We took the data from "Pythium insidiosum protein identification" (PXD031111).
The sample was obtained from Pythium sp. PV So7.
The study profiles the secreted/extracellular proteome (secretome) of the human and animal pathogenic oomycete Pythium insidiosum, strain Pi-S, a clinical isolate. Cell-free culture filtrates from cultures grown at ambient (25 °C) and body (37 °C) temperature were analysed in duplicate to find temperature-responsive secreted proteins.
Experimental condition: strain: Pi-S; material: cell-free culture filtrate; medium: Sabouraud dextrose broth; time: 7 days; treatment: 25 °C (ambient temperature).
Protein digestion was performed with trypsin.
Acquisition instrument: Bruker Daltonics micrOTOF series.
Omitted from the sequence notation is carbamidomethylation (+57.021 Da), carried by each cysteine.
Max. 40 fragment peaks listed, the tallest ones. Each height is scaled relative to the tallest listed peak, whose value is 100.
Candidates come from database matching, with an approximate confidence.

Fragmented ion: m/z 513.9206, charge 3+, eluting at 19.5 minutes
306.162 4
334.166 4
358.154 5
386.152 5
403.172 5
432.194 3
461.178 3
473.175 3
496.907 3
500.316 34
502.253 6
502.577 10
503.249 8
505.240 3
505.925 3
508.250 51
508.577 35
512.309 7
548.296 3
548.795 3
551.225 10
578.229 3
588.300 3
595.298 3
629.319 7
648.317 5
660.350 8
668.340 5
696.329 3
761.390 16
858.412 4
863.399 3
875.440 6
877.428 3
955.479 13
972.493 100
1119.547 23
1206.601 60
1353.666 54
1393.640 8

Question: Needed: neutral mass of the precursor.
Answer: That works out to 1538.740 Da: (m/z − 1.00728) × 3.

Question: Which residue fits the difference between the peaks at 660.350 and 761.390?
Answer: The gap amounts to 101.040; the matching residue is threonine (T) at residue mass 101.048.

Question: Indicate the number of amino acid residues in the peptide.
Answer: The peptide is 12 residues long.

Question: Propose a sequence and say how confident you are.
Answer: WFSFPNTCPQKK (99%)

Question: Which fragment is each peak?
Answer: 306.16 a2, 386.15 int(CPQ), 403.17 b3-H2O, 500.32 y4, 508.25 parent-NH3+++, 595.30 y10-NH3++, 660.35 y5, 668.34 y11-H2O++, 761.39 y6, 858.41 y7-NH3, 875.44 y7, 955.48 y8-NH3, 972.49 y8, 1119.55 y9, 1206.60 y10, 1353.67 y11, 1393.64 b11

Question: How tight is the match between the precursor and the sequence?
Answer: The deviation from the calculated m/z of 513.9186 is +3.9 ppm.

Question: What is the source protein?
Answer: Uncharacterized protein (P43SY_010798, A0AAD5LQD8, Pythium insidiosum), residues 29 to 40.